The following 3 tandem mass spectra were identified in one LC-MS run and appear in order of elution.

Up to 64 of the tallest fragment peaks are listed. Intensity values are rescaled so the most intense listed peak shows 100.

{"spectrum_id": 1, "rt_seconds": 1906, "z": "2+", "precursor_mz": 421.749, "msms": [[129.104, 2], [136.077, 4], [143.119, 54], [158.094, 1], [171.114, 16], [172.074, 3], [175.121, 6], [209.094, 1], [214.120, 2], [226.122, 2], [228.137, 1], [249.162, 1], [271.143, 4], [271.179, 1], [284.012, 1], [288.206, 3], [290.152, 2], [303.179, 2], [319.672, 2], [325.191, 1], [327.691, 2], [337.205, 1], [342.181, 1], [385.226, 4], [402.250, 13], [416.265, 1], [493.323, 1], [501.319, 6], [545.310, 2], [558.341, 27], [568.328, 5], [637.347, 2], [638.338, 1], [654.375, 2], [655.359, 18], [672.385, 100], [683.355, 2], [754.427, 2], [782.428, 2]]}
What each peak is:
143.119 → a2
158.094 → y1-NH3
171.114 → b2
172.074 → int NG
175.121 → y1
214.120 → int VN
228.137 → int NL
271.143 → int VNG
271.179 → y2-NH3
288.206 → y2
342.181 → b4
385.226 → y3-NH3
402.250 → y3
501.319 → y4
558.341 → y5
655.359 → y6-NH3
672.385 → y6
754.427 → y7-NH3
Candidates, best first: {"AVNGVNLR": "99%"}

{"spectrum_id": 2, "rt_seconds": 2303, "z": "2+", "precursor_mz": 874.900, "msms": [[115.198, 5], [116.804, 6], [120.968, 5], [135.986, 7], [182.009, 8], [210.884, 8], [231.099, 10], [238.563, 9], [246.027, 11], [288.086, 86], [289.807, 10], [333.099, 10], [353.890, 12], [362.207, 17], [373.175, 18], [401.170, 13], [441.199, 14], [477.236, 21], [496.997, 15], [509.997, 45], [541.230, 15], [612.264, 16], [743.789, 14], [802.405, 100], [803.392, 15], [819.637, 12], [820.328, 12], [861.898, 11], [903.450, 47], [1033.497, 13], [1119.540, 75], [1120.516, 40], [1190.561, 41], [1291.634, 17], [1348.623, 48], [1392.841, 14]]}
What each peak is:
231.099 → int ET
288.086 → b3
362.207 → y4
373.175 → a4
401.170 → b4
441.199 → int PLDD
477.236 → y5
541.230 → b6-H2O
612.264 → b7-H2O
802.405 → y8
903.450 → y9
1190.561 → y12
1348.623 → y14
Candidates, best first: {"N(+0.98)GDLGTASETPLDDGASK": "90%"}

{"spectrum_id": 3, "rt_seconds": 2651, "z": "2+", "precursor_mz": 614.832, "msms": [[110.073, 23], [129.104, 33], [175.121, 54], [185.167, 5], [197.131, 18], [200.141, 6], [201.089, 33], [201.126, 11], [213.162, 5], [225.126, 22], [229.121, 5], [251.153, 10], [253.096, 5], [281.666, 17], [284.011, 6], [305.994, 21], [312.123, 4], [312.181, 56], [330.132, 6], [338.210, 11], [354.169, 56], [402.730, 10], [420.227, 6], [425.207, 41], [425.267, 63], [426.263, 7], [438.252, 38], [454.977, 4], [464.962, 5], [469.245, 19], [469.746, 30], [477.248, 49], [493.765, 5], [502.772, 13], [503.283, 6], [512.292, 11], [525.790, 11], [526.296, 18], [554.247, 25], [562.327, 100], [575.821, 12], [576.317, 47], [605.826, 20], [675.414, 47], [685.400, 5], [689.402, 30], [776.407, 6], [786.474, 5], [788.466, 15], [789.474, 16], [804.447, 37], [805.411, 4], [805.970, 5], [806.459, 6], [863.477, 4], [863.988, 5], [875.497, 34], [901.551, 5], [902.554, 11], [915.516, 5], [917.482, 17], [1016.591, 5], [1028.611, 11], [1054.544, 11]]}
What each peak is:
110.073 → imm H
175.121 → y1
312.181 → y2
338.210 → y5++
425.267 → y3
562.327 → y4
605.826 → precursor-H2O++
675.414 → y5
1054.544 → b9
Candidates, best first: {"(+42.01)-SHSSILHLHR": "90%"}

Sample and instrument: Biological source: Homo sapiens. Fragmentation | HCD.